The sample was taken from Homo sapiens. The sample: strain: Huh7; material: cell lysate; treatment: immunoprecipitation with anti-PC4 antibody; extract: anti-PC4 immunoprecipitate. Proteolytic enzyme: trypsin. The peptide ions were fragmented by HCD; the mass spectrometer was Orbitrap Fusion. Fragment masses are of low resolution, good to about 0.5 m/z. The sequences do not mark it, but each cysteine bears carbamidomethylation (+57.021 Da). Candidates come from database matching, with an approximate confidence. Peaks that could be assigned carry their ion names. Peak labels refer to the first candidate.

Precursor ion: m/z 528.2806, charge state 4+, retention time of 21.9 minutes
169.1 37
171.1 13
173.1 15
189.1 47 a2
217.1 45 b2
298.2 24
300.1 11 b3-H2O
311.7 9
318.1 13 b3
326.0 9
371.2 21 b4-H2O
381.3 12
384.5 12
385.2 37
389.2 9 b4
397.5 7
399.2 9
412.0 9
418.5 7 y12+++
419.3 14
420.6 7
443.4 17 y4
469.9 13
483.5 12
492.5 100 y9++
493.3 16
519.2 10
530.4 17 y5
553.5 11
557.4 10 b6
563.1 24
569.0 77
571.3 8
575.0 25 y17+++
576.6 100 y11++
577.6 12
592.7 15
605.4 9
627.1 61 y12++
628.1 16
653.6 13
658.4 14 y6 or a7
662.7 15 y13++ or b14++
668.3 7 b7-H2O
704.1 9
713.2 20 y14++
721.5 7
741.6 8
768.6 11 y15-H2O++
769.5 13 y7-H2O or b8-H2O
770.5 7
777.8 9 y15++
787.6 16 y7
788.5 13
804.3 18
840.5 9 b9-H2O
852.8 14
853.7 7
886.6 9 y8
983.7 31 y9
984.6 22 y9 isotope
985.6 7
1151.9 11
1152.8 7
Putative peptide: SETAPAETATPAPVEKSPAKK - very strong, 99%
Intensity explained: 54%
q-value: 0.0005
From protein: Histone H1.5 (H1-5, P16401)
Neutral mass: 2109.093 Da